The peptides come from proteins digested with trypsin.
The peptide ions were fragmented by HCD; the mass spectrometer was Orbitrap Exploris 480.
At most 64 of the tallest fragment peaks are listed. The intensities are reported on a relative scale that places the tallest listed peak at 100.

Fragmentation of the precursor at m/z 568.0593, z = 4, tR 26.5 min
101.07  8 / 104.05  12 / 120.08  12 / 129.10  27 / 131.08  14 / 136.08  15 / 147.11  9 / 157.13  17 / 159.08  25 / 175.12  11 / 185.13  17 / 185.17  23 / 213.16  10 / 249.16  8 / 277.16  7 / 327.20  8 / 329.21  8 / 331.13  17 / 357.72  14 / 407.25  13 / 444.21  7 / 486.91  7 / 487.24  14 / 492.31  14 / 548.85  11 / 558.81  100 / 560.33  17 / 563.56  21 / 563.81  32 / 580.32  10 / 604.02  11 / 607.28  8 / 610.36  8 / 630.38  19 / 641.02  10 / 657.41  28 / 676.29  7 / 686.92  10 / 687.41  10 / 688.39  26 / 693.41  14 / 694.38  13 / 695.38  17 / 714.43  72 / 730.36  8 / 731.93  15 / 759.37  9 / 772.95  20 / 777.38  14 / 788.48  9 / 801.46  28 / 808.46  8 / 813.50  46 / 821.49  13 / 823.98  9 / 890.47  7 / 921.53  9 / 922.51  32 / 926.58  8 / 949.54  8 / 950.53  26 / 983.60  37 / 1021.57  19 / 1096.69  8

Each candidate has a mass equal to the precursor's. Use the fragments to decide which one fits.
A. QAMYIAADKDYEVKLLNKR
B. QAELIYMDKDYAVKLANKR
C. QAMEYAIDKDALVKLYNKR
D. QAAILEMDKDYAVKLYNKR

Answer: C
Matched b and y ions by option: 2 for A, 1 for B, 9 for C and 4 for D.

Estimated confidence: 99%
Annotation: 101.07 = a1, 104.05 = immonium M, 136.08 = immonium Y, 175.12 = y1, 563.56 = prec-18^4, 563.81 = prec-17^4, 580.32 = y4, 604.02 = y15^3, 610.36 = y10^2, 693.41 = y5, 731.93 = y12^2, 788.48 = y13^2, 821.49 = y6, 823.98 = y14^2
Another precursor seems to contribute: TGGDIYIGIVGPVRTGK (3+, m/z 568.32): 147.11 = y1, 159.08 = b2, 331.13 = b4, 444.21 = b5, 607.28 = b6, 657.41 = y6, 714.43 = y7, 777.38 = b8, 813.50 = y8, 890.47 = b9, 926.58 = y9, 983.60 = y10, 1096.69 = y11